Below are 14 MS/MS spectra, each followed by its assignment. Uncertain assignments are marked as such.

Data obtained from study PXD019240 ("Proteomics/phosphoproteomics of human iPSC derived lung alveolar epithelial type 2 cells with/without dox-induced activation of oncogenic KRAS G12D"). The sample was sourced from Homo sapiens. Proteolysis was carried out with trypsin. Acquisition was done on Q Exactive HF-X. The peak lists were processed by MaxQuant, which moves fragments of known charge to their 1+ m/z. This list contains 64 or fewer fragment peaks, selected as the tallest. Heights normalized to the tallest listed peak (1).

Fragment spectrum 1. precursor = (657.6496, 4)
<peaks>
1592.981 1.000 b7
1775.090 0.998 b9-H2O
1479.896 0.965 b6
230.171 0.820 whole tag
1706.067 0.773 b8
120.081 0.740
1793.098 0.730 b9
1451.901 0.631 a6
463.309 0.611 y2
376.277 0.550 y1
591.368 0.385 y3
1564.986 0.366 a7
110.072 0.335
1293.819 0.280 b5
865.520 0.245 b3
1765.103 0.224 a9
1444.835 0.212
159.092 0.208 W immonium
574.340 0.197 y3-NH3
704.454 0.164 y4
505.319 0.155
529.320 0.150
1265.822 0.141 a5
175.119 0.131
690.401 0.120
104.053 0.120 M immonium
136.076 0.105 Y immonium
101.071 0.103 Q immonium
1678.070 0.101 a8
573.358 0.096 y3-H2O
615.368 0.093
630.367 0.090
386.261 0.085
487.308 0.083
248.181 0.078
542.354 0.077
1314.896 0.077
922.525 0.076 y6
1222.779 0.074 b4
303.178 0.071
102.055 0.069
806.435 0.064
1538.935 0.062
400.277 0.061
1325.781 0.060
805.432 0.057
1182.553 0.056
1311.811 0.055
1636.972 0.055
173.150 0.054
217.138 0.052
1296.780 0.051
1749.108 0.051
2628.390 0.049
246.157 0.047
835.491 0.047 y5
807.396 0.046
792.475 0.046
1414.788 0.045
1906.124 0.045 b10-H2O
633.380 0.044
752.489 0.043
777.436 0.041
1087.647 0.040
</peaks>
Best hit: [TMT6plex]-K[TMT6plex]YDK[TMT6plex]AWLLSMIQSK[TMT6plex] - secure, 99%
Modifications: a TMT 6/10/11-plex tag on the N-terminus, a TMT 6/10/11-plex tag on K1, a TMT 6/10/11-plex tag on K4 and a TMT 6/10/11-plex tag on K14 | Monoisotopic mass: 2626.5692 Da | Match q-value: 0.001 | From protein: Nuclear RNA export factor 1 (NXF1, Q9UBU9)

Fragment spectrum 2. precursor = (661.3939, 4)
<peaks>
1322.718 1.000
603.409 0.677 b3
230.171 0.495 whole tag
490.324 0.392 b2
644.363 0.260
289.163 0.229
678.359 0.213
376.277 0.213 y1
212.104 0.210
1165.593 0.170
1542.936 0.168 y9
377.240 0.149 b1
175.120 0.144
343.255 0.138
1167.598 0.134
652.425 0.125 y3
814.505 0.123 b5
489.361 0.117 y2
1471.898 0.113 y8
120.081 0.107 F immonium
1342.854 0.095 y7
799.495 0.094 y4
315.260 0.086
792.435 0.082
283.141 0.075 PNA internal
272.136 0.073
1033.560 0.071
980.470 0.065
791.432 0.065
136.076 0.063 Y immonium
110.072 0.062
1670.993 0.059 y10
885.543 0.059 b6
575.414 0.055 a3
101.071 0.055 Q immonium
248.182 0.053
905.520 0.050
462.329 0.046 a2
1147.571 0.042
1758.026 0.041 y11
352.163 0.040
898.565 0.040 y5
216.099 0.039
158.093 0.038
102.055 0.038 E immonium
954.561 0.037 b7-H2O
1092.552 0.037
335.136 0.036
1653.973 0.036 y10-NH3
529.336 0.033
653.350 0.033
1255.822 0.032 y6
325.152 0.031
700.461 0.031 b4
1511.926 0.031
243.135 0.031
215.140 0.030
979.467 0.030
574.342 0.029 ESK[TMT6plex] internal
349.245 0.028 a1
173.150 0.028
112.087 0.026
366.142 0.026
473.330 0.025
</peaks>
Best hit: [TMT6plex]-FLIPNASQAESK[TMT6plex]VFYLK[TMT6plex] - secure, 99%
Modifications: a TMT 6/10/11-plex tag on the N-terminus, a TMT 6/10/11-plex tag on K12 and a TMT 6/10/11-plex tag on K17 | Monoisotopic mass: 2641.5452 Da | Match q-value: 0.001 | From protein: 14-3-3 protein zeta/delta (YWHAZ, P63104)

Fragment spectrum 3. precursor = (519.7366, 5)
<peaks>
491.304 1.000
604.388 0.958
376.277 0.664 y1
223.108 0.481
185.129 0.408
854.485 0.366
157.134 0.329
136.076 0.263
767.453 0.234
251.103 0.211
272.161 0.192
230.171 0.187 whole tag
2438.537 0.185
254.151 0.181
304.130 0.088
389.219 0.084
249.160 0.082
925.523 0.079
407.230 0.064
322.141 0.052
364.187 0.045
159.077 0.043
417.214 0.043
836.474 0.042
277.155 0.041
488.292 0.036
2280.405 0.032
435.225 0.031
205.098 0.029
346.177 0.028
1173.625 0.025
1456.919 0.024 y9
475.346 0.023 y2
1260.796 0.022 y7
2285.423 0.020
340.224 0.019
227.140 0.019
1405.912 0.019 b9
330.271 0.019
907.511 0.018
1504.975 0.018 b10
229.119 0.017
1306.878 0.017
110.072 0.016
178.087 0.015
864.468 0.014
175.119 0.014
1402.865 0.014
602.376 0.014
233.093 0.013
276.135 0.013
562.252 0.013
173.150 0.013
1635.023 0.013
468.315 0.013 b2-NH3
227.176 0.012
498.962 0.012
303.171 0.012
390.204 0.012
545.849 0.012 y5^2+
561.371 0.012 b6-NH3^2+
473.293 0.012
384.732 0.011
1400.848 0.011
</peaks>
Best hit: [TMT6plex]-RVPQAK[TMT6plex]PVAVEEK[TMT6plex]VK[TMT6plex] - probable, 90%
Modifications: a TMT 6/10/11-plex tag on the N-terminus, a TMT 6/10/11-plex tag on K6, a TMT 6/10/11-plex tag on K13 and a TMT 6/10/11-plex tag on K15 | Monoisotopic mass: 2593.6455 Da | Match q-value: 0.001 | From protein: Coiled-coil domain-containing protein 12 (CCDC12, Q8WUD4)

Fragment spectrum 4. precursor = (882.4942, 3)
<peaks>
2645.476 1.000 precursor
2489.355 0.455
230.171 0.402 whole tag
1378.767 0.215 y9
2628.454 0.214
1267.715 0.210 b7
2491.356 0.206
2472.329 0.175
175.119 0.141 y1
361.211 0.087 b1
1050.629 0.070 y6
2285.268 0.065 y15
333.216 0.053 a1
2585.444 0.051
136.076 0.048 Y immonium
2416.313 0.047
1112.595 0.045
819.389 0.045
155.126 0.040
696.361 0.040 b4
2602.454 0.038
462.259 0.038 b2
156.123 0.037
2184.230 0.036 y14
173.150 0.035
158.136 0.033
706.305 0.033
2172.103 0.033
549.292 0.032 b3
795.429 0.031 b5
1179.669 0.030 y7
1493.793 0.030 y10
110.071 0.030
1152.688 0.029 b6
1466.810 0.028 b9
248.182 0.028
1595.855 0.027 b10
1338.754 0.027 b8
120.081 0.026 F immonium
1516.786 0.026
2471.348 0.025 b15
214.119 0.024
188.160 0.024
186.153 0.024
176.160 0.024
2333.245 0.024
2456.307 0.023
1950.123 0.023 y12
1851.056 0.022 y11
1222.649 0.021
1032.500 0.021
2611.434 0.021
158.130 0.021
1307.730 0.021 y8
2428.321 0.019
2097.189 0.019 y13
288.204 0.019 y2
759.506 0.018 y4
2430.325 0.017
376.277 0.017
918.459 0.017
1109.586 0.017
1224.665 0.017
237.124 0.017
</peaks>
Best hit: [TMT6plex]-MTSFVK[TMT6plex]DAQEQYNK[TMT6plex]LR - secure, 99%
Modifications: a TMT 6/10/11-plex tag on the N-terminus, a TMT 6/10/11-plex tag on K6 and a TMT 6/10/11-plex tag on K14 | Monoisotopic mass: 2644.4615 Da | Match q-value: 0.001 | From protein: Protein diaphanous homolog 1 (DIAPH1, O60610)

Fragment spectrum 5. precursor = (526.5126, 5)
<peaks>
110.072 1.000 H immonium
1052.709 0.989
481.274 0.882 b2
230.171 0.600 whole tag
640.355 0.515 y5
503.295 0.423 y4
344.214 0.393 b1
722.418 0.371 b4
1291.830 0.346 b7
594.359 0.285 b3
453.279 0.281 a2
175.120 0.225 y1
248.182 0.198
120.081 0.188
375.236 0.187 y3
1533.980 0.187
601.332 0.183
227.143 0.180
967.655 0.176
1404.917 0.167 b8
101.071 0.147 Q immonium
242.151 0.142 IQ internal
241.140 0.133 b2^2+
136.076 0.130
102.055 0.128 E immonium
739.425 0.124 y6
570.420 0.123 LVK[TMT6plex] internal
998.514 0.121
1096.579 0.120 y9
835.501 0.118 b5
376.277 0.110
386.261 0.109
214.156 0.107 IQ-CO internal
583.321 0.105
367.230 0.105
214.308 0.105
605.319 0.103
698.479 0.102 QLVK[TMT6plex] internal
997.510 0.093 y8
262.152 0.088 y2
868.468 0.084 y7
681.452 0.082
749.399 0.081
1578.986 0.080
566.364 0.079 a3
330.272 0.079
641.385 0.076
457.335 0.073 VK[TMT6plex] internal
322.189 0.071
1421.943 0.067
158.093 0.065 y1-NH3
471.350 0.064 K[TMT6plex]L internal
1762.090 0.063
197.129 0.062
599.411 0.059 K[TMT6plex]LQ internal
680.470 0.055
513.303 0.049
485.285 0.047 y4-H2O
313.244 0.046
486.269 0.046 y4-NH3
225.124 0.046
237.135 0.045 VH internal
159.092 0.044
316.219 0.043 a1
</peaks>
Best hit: [TMT6plex]-NHIQLVK[TMT6plex]LQVEEVHQLSR - secure, 99%
Modifications: a TMT 6/10/11-plex tag on the N-terminus and a TMT 6/10/11-plex tag on K7 | Monoisotopic mass: 2627.5277 Da | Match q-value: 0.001 | From protein: Diablo IAP-binding mitochondrial protein (DIABLO, Q9NR28)

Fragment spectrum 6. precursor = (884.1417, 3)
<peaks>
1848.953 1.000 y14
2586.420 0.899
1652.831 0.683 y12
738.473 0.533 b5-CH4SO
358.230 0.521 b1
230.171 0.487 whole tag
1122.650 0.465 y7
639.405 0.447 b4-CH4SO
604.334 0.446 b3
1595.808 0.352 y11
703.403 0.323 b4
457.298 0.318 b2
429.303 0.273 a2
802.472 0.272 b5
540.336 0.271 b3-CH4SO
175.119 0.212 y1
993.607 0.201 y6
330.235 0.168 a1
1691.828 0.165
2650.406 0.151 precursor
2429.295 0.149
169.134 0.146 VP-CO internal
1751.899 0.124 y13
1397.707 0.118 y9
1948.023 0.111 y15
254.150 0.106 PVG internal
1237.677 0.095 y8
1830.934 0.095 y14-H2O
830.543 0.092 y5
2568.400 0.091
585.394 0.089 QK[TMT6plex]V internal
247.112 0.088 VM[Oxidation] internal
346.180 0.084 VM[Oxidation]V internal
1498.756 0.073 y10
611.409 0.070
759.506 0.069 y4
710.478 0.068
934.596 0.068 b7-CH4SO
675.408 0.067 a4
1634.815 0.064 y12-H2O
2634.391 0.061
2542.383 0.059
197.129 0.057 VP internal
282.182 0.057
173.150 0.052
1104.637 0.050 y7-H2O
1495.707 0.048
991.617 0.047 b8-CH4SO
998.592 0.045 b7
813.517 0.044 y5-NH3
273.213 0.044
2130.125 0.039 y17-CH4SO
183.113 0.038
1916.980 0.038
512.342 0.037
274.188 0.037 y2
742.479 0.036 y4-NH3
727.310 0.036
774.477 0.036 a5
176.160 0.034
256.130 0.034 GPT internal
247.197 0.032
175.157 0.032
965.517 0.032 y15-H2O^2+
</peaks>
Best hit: [TMT6plex]-QVM[Oxidation]VVPVGPTC[Carbamidomethyl]DEYAQK[TMT6plex]VR - secure, 99%
Modifications: a TMT 6/10/11-plex tag on the N-terminus, oxidation on M3, carbamidomethylation on C11 and a TMT 6/10/11-plex tag on K17 | Monoisotopic mass: 2649.4024 Da | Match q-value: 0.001 | From protein: Threonine--tRNA ligase 1, cytoplasmic (TARS1, P26639)

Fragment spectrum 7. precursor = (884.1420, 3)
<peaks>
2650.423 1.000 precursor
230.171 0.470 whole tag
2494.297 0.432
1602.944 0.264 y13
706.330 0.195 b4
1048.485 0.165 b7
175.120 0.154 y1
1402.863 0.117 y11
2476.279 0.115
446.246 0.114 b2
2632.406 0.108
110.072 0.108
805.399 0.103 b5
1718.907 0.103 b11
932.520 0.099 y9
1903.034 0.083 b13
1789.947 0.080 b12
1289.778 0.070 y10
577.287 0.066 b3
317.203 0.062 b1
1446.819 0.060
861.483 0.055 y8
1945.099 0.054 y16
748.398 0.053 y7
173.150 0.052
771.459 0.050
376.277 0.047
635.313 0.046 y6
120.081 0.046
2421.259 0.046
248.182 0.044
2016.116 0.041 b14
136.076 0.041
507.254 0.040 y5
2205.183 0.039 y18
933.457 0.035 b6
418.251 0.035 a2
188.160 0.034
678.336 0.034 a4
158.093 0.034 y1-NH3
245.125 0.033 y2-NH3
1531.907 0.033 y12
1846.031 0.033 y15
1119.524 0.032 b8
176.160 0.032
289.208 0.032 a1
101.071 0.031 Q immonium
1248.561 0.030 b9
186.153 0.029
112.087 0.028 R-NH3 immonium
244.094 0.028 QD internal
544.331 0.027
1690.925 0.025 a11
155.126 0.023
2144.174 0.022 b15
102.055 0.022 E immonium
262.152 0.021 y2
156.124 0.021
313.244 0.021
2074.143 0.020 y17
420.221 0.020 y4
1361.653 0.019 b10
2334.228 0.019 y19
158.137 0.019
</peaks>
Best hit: [TMT6plex]-SEMEVQDAELK[TMT6plex]ALLQSSASR - secure, 99%
Modifications: a TMT 6/10/11-plex tag on the N-terminus and a TMT 6/10/11-plex tag on K11 | Monoisotopic mass: 2649.4049 Da | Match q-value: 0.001 | From protein: Proliferation-associated protein 2G4 (PA2G4, Q9UQ80)

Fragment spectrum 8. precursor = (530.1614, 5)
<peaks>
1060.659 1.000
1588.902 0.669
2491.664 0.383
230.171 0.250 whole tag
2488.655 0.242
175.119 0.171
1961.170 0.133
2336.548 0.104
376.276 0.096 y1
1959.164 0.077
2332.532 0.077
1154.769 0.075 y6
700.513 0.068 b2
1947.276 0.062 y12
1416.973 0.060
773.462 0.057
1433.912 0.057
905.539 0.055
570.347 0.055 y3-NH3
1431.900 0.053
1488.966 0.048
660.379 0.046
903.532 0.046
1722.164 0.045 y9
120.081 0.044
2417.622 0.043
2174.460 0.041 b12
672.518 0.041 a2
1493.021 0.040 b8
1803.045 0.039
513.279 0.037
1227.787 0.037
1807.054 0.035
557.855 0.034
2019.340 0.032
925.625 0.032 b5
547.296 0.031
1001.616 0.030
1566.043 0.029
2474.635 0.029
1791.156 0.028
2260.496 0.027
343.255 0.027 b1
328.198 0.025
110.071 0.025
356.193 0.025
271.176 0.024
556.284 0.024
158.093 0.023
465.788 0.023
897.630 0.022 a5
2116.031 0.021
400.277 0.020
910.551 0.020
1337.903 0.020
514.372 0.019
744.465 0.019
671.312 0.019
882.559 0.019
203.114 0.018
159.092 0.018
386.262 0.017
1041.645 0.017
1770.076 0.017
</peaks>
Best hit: [TMT6plex]-LK[TMT6plex]PGAPLK[TMT6plex]PK[TMT6plex]LNPK[TMT6plex] - probable, 90%
Modifications: a TMT 6/10/11-plex tag on the N-terminus, a TMT 6/10/11-plex tag on K2, a TMT 6/10/11-plex tag on K8, a TMT 6/10/11-plex tag on K10 and a TMT 6/10/11-plex tag on K14 | Monoisotopic mass: 2645.7698 Da | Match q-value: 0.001 | From protein: Filamin-B (FLNB, O75369)

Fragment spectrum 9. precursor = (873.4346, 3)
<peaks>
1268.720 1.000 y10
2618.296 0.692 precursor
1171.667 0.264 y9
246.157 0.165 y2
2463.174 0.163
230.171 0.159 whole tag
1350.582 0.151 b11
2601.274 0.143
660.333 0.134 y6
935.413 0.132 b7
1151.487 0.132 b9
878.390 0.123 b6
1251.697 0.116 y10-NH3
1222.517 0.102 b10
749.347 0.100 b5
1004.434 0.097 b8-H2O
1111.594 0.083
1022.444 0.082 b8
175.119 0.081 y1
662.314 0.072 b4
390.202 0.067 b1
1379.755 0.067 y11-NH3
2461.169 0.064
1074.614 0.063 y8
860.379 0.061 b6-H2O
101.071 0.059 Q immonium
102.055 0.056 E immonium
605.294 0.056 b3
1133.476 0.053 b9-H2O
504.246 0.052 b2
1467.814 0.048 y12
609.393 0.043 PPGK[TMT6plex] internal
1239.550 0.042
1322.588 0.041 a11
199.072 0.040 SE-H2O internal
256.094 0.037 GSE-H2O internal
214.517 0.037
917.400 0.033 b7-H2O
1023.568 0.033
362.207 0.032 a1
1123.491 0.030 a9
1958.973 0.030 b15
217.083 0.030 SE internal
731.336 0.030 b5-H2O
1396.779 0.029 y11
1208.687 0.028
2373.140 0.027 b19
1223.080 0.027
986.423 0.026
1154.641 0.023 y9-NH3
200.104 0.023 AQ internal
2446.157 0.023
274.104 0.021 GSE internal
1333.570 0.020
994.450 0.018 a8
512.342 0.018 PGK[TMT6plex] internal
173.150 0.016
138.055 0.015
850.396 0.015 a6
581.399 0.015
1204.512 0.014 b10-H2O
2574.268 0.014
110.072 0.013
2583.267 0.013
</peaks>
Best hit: [TMT6plex]-C[Carbamidomethyl]NTGSEGSEAQPPGK[TMT6plex]PSTEAR - secure, 99%
Modifications: a TMT 6/10/11-plex tag on the N-terminus, carbamidomethylation on C1 and a TMT 6/10/11-plex tag on K15 | Monoisotopic mass: 2617.2808 Da | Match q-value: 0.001 | From protein: Membrane-associated phosphatidylinositol transfer protein 1 (PITPNM1, O00562)

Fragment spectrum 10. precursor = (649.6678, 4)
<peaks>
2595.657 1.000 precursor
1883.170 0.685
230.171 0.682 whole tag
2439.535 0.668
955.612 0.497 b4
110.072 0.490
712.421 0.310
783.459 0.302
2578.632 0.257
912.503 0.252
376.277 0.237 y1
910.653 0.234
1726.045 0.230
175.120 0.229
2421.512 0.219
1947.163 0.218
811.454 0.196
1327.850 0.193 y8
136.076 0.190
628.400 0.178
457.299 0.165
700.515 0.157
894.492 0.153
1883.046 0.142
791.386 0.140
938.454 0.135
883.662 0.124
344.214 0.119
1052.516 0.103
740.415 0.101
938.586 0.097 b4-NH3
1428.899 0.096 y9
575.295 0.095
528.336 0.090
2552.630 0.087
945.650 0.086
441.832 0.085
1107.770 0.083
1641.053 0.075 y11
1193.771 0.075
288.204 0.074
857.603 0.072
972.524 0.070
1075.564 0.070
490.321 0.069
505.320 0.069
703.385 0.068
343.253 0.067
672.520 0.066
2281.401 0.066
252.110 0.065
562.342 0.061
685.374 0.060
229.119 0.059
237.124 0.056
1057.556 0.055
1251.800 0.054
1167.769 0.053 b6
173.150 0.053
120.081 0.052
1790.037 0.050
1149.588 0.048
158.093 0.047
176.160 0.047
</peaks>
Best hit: [TMT6plex]-RK[TMT6plex]PDIVTPNGLNVK[TMT6plex]K[TMT6plex] - probable, 90%
Modifications: a TMT 6/10/11-plex tag on the N-terminus, a TMT 6/10/11-plex tag on K2, a TMT 6/10/11-plex tag on K14 and a TMT 6/10/11-plex tag on K15 | Monoisotopic mass: 2594.6407 Da | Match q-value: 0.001 | From protein: Glycogen [starch] synthase, muscle (GYS1, P13807)

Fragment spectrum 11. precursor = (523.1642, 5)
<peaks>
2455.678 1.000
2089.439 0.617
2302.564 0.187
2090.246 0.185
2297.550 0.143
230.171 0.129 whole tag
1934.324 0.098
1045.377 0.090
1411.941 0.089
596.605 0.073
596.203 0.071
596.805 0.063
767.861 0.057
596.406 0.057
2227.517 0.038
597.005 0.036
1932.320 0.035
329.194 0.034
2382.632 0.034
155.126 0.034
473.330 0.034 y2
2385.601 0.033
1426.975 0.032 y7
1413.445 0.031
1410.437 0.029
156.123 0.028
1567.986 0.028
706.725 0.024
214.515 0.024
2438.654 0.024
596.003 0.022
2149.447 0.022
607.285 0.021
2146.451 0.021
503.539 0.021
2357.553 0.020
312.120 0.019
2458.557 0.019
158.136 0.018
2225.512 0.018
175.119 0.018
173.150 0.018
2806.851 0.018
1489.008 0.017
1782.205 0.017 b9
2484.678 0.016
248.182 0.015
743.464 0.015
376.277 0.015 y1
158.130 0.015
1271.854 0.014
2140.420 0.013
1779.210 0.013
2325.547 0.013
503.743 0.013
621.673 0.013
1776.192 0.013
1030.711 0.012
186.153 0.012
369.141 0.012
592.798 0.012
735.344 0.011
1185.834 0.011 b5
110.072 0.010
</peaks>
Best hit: [TMT6plex]-AK[TMT6plex]AVK[TMT6plex]PK[TMT6plex]AAK[TMT6plex]PK[TMT6plex] - probable, 90%
Modifications: a TMT 6/10/11-plex tag on the N-terminus, a TMT 6/10/11-plex tag on K2, a TMT 6/10/11-plex tag on K5, a TMT 6/10/11-plex tag on K7, a TMT 6/10/11-plex tag on K10 and a TMT 6/10/11-plex tag on K12 | Monoisotopic mass: 2610.7854 Da | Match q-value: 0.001

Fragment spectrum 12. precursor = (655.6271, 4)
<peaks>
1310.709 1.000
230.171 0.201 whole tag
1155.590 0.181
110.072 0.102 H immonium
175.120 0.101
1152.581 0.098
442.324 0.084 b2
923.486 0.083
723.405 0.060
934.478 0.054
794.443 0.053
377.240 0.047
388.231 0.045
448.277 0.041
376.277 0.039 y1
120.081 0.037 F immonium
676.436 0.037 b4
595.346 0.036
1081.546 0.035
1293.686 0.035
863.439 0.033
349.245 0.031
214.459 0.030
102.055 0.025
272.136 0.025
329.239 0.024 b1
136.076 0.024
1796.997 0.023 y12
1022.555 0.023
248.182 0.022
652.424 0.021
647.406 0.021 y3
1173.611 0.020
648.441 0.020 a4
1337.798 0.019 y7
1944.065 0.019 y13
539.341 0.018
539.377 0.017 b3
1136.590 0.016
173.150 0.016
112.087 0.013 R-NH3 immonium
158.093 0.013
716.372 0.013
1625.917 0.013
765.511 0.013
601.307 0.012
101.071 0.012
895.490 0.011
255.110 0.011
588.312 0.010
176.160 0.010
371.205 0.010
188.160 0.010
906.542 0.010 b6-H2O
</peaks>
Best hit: [TMT6plex]-VIPHFTATADAFK[TMT6plex]DDRK[TMT6plex] - probable, 90%
Modifications: a TMT 6/10/11-plex tag on the N-terminus, a TMT 6/10/11-plex tag on K13 and a TMT 6/10/11-plex tag on K17 | Monoisotopic mass: 2618.4789 Da | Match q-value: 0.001 | From protein: Protein disulfide-isomerase A5 (PDIA5, Q14554)

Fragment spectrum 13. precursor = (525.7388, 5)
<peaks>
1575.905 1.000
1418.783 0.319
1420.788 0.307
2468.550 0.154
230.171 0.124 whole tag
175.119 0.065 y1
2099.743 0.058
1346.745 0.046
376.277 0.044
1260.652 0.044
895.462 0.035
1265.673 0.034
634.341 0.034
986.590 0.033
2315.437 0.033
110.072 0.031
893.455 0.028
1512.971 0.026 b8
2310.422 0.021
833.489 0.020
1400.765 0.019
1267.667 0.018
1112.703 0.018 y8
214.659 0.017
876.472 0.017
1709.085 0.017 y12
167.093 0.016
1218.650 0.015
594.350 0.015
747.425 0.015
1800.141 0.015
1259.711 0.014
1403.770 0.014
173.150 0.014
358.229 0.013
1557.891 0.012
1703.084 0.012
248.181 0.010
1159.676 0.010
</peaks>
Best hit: [TMT6plex]-ESLK[TMT6plex]PAAK[TMT6plex]PLPSK[TMT6plex]SVR - uncertain, 60%

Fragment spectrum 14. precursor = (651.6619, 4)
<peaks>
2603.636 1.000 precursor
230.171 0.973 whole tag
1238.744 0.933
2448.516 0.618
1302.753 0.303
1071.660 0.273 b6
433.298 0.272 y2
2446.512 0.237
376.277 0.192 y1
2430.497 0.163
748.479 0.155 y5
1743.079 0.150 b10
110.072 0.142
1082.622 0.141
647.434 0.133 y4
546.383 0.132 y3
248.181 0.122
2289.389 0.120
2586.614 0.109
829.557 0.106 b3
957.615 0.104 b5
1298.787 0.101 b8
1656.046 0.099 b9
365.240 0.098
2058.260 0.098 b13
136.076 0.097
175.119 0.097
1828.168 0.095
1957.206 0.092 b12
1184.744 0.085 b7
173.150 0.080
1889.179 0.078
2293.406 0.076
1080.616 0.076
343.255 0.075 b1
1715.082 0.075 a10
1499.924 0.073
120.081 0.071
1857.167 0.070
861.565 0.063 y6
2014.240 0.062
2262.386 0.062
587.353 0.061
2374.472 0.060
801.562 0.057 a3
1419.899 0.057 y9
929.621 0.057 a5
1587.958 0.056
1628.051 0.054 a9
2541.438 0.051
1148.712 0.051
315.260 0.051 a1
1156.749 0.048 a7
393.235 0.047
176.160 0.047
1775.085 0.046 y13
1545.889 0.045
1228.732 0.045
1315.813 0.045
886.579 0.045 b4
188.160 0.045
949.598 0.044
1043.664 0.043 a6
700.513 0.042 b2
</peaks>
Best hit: [TMT6plex]-LK[TMT6plex]EGANINK[TMT6plex]SLTTLGK[TMT6plex] - secure, 99%
Modifications: a TMT 6/10/11-plex tag on the N-terminus, a TMT 6/10/11-plex tag on K2, a TMT 6/10/11-plex tag on K9 and a TMT 6/10/11-plex tag on K16 | Monoisotopic mass: 2602.6193 Da | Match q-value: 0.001